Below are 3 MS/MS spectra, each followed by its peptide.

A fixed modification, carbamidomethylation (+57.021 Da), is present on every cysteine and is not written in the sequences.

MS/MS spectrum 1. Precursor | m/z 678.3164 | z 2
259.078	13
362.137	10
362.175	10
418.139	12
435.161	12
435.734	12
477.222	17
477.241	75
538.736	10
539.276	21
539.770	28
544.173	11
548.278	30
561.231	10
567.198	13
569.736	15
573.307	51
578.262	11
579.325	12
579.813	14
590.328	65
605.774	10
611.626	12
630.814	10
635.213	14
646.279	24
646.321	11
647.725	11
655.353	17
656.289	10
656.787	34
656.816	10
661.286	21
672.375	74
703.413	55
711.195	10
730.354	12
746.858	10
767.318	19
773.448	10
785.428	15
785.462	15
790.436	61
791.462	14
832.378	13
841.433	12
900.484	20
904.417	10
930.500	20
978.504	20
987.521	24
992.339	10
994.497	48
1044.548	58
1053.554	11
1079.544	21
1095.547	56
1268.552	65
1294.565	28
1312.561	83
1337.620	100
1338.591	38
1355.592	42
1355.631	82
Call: METGM(ox)SLLNSTR
Probability correct: 99%
Mods: oxidation on M5
Formula: C53H94N16O21S2
Assigned peaks:
362.137  b3
477.241  y4
539.276  y10-H2O++
548.278  y10++
590.328  y5
635.213  b6-H2O
646.321  precursor-CH4SO++
703.413  y6
790.436  y7
930.500  y9-CH4SO
994.497  y9
1095.547  y10
1355.631  precursor
Likely co-fragmented peptide: AGALGSDLVGINNR (2+), giving y5 573.307, y6 672.375, y7 785.462, y8 900.484, y9 987.521, y10 1044.548

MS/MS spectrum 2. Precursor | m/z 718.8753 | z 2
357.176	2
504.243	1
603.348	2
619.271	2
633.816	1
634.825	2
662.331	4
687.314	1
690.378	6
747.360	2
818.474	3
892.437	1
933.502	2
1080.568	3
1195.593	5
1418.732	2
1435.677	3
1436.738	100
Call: IGADFDKSVESIR
Probability correct: 99%
Mods: none
Formula: C62H101N17O22
Assigned peaks:
357.176  b4
504.243  b5
603.348  y5
619.271  b6
633.816  y11++
662.331  y12++
690.378  y6
747.360  b7
818.474  y7
933.502  y8
1080.568  y9
1195.593  y10
1436.738  precursor

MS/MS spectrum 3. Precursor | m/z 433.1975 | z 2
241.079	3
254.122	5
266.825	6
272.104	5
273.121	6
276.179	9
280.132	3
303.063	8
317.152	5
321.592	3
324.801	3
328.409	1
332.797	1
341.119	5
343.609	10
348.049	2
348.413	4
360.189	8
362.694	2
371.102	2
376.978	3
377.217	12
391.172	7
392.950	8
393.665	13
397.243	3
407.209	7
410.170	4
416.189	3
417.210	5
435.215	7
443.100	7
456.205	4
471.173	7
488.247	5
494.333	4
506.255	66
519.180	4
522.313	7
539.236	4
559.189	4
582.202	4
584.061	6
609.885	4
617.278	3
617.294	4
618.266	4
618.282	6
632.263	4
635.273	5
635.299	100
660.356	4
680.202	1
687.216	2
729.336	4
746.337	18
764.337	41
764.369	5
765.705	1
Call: TEEETTR
Probability correct: 99%
Mods: none
Formula: C33H56N10O17
Assigned peaks:
360.189  y3-NH3
377.217  y3
471.173  b4-H2O
488.247  y4-H2O
506.255  y4
617.294  y5-H2O
618.266  y5-NH3
635.299  y5
746.337  y6-H2O
764.337  y6

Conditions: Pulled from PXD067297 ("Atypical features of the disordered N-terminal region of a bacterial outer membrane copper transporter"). This sample is of Caulobacter vibrioides NA1000 origin. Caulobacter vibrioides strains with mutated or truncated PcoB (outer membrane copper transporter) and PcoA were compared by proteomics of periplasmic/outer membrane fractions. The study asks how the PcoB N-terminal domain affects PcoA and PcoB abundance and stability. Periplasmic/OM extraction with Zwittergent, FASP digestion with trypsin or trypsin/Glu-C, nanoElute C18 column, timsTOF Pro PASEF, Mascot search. The sample: strain: NA1000; medium: PYE. Proteins were proteolysed with trypsin. The instrument used was timsTOF Pro.